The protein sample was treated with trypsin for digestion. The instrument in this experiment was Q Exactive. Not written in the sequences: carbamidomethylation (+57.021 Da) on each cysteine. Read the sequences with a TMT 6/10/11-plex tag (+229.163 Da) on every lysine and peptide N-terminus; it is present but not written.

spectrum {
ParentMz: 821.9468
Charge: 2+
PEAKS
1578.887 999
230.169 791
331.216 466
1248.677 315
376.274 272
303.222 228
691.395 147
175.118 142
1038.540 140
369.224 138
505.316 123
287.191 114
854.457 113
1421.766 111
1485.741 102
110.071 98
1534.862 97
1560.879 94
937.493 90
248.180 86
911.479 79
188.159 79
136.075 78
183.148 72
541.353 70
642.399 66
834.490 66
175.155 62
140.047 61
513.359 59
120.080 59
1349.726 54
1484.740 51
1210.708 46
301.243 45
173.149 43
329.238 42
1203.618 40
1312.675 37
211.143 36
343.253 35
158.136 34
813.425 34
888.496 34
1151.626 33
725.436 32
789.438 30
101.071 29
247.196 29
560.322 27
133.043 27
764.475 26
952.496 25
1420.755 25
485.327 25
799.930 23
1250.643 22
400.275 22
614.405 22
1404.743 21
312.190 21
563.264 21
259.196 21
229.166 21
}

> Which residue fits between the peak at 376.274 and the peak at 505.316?
The residue mass of glutamate (E) is 129.043, which matches the gap of 129.042.

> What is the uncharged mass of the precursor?
Applying (m/z − 1.00728) × 2 yields 1641.879 Da.

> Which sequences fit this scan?
TPITM(ox)YWEK
Probability: 99%

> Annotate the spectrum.
* 376.27 = y1
* 505.32 = y2
* 691.40 = y3
* 854.46 = y4
* 1312.68 = y8
* 331.22 = b1
* 541.35 = b3
* 642.40 = b4
* 789.44 = b5
* 952.50 = b6
* 937.49 = y5-CH4SO
* 1038.54 = y6-CH4SO
* 1151.63 = y7-CH4SO
* 1248.68 = y8-CH4SO
* 725.44 = b5-CH4SO
* 888.50 = b6-CH4SO
* 1203.62 = b8-CH4SO
* 303.22 = a1
* 400.28 = a2
* 513.36 = a3
* 614.41 = a4
* 813.43 = precursor-NH3²⁺
* 312.19 = internal-PIT
* 136.08 = imm Y
* 230.17 = tag ion

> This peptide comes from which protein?
Neuroglian (NEMVEDRAFT_v1g240518, A7RT95), residues 112 to 120.